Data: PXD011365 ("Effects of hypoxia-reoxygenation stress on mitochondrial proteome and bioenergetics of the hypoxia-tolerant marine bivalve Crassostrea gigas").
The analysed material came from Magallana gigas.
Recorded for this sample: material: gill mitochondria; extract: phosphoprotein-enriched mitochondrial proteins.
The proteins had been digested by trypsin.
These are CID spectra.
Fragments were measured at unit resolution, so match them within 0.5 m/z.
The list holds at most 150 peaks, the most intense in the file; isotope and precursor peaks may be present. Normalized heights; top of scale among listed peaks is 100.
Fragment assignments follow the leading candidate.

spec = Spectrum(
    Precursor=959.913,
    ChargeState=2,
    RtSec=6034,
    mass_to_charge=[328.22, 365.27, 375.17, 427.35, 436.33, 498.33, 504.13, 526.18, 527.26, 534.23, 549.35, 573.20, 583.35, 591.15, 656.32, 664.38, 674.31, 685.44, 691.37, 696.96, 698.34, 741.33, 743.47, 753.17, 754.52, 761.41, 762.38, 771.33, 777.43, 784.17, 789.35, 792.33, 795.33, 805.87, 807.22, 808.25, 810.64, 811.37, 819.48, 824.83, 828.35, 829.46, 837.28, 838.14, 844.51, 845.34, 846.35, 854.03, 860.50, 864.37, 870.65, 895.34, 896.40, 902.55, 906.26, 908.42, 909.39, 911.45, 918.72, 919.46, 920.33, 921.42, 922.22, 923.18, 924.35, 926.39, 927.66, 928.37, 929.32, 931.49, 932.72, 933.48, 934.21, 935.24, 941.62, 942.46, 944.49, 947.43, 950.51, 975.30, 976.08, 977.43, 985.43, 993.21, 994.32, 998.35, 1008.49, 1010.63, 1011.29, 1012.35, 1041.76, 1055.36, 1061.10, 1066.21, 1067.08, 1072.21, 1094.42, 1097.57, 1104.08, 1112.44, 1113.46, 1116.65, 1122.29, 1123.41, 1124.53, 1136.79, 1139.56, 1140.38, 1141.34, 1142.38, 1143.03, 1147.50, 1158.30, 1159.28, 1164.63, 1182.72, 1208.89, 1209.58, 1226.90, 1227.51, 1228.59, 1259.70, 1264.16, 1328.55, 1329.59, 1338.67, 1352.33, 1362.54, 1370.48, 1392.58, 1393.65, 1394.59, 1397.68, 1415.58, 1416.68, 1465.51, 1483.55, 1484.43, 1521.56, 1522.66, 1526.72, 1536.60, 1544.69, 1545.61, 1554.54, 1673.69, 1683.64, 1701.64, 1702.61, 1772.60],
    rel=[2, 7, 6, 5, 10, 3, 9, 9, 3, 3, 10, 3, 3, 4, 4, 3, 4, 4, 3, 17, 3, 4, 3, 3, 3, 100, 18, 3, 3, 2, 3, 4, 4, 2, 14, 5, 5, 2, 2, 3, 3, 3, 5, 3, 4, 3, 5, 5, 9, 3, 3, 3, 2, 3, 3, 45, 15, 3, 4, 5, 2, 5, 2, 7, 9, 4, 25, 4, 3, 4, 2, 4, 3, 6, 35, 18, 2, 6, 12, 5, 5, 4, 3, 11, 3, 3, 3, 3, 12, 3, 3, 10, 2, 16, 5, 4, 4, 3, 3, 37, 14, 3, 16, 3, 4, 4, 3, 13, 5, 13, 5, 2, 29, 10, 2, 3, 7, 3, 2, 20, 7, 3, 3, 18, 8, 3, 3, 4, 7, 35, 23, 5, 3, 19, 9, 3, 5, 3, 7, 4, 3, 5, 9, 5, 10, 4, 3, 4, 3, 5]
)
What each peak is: y3 = 365.27, y4 = 436.33, y5 = 549.35, y6 = 664.38, y7 = 761.41, y8 = 908.42, y9 = 1055.36, y10 = 1112.44, y11 = 1227.51, y12 = 1328.55, y13 = 1415.58, y14 = 1544.69, y15 = 1673.69, b3 = 375.17, b4 = 504.13, b5 = 591.15, b7 = 807.22, b9 = 1011.29, b10 = 1158.30, b12 = 1370.48, b13 = 1483.55, b14 = 1554.54, b15 = 1701.64, b16 = 1772.60, y11-H2O = 1209.58, y13-H2O = 1397.68, b5-H2O = 573.20, b9-H2O = 993.21, b10-H2O = 1140.38, b12-H2O = 1352.33, b13-H2O = 1465.51, b14-H2O = 1536.60, b15-H2O = 1683.64, y7 iso1 = 762.38, b7 iso1 = 808.25, y8 iso1 = 909.39, b9-H2O iso1 = 994.32, b9 iso1 = 1012.35, y10 iso1 = 1113.46, b10-H2O iso1 = 1141.34, b10 iso1 = 1159.28, y11 iso1 = 1228.59, y12 iso1 = 1329.59, y13 iso1 = 1416.68, b13 iso1 = 1484.43, y14 iso1 = 1545.61, b15 iso1 = 1702.61
Proposed sequence: C(pam)AEESTDGFM(ox)PDLAFAK
Reliability: 75%